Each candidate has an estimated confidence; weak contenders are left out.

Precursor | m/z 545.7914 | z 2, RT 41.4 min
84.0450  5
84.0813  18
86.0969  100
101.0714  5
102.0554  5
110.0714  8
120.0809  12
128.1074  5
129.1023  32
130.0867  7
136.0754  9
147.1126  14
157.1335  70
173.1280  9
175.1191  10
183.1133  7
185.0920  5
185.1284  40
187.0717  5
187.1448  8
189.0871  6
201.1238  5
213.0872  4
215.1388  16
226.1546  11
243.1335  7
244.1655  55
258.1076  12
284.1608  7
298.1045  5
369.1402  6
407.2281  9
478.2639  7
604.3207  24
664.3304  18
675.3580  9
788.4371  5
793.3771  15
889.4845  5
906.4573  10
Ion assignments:
E-H2O immonium: 84.05
K-NH3 immonium: 84.08
L/I immonium: 86.10
E immonium: 102.06
y1-H2O: 129.10
y1-NH3: 130.09
Y immonium: 136.08
y1: 147.11
a2: 157.13
b2: 185.13
internal-EG: 187.07
internal-LE-CO: 215.14
y2-H2O: 226.15
internal-LE: 243.13
y2: 244.17
internal-GEA: 258.11
y3: 407.23
y4: 478.26
y6: 664.33
y7: 793.38
y8: 906.46
Putative peptide: ALLEGEAYPK
P(correct): 0.99
Elemental formula: C50H79N11O16 | Precursor mass error: -2.2 ppm | Explained intensity: 76% | Backbone bonds with an ion: 7 of 9 | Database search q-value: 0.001 | Source protein: Sulfite reductase [NADPH] flavoprotein alpha-component (SAMN04488557_3865, A0A1I7NW55) | Location: 339-348

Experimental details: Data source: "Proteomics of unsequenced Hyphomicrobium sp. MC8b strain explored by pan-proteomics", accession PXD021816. Sample organism: Hyphomicrobium sp. MC8b. The protein sample was treated with trypsin for digestion. The mass spectrometer used for acquisition was Q Exactive HF.